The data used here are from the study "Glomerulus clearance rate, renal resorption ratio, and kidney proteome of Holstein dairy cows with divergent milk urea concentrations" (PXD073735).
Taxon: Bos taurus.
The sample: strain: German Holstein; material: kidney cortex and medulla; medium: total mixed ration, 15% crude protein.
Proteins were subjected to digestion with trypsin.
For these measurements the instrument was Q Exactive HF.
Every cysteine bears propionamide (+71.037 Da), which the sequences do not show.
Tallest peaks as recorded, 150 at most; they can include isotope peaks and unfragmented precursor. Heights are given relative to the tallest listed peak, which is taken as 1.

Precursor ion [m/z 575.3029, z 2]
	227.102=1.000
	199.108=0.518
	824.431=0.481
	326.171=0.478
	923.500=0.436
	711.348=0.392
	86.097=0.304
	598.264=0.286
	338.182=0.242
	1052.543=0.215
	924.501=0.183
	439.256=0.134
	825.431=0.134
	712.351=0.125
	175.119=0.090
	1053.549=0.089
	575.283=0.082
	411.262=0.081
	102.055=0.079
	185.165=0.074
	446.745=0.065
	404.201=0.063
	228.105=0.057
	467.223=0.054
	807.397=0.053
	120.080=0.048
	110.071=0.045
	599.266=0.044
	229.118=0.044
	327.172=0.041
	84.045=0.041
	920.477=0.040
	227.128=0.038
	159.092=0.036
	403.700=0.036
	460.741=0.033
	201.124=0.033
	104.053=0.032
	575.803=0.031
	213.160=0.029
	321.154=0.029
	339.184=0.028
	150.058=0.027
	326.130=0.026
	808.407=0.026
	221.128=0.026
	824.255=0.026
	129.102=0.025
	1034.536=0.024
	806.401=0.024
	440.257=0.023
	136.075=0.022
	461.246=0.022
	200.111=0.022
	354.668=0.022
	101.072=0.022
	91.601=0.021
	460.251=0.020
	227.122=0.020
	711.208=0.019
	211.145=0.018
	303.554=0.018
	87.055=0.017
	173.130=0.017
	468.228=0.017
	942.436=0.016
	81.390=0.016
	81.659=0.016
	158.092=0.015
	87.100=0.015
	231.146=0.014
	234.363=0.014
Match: PEVLIMEYR 99%
PTMs: none
Molecular formula: C52H84N12O15S
Theoretical neutral mass: 1148.5900 Da
Mass error: +1.1 ppm
Share of listed intensity explained: 85%
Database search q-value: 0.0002
Species: Bos taurus
Order taken from the database: none
Peak labels: 84.045 [immonium E-H2O], 86.097 [immonium L/I], 87.100 [immonium L/I 13C], 102.055 [immonium E], 104.053 [immonium M], 136.075 [immonium Y], 158.092 [y1-NH3+], 175.119 [y1+], 185.165 [int(VL-CO)], 199.108 [a2+], 200.111 [a2+ 13C], 201.124 [int(EV-CO)], 213.160 [int(VL)], 227.102 [b2+], 228.105 [b2+ 13C], 229.118 [int(EV)], 321.154 [y2-NH3+], 326.171 [b3+], 327.172 [b3+ 13C], 338.182 [y2+], 339.184 [y2+ 13C], 411.262 [a4+], 439.256 [b4+], 440.257 [b4+ 13C], 467.223 [y3+], 468.228 [y3+ 13C], 598.264 [y4+], 599.266 [y4+ 13C], 711.348 [y5+], 712.351 [y5+ 13C], 824.431 [y6+], 825.431 [y6+ 13C], 923.500 [y7+], 924.501 [y7+ 13C], 1034.536 [y8-H2O+], 1052.543 [y8+], 1053.549 [y8+ 13C]